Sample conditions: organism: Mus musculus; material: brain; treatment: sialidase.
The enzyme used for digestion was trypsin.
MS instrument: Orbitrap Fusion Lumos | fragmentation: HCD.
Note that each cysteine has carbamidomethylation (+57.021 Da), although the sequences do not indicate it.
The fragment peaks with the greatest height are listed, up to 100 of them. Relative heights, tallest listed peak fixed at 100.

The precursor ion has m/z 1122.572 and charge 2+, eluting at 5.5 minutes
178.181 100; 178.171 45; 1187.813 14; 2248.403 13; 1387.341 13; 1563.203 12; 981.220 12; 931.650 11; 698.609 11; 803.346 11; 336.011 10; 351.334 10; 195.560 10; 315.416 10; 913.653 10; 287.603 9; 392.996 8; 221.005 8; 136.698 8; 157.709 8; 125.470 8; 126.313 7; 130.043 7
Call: unassigned
Precursor neutral mass: 2243.129 Da